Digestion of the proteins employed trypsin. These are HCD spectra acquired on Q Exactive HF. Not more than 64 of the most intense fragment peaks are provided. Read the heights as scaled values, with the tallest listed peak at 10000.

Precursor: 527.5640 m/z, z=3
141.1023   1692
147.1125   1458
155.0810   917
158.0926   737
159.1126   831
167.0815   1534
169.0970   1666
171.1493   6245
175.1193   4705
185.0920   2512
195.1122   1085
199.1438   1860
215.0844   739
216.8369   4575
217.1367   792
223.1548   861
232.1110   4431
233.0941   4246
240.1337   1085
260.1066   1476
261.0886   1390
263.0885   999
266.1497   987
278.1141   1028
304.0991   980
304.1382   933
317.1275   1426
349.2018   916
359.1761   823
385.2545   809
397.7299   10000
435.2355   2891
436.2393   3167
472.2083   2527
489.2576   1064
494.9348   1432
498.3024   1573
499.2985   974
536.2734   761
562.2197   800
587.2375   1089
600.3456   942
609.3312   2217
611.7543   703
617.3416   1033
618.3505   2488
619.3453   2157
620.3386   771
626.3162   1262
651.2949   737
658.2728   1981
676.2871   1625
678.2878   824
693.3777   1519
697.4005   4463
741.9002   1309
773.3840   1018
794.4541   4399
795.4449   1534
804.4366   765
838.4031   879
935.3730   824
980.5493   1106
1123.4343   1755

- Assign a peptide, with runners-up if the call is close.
  VVC(+57.02)VGMNYADHC(+57.02)R (prob. 99%)

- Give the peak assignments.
  158.0926 [y1-NH3+] | 171.1493 [a2+] | 175.1193 [y1+] | 199.1438 [b2+] | 317.1275 [internal C(+57.02)VG] | 359.1761 [b3+] | 472.2083 [y3+] | 562.2197 [y9++] | 587.2375 [y4+] | 611.7543 [y10++] | 658.2728 [y5+] | 935.3730 [y7+] | 1123.4343 [y9+]
Likely co-fragmented peptide: EMPPTNPIR (2+), giving 261.0886 [b2+] | 385.2545 [y3+] | 499.2985 [y4+] | 600.3456 [y5+] | 697.4005 [y6+] | 794.4541 [y7+]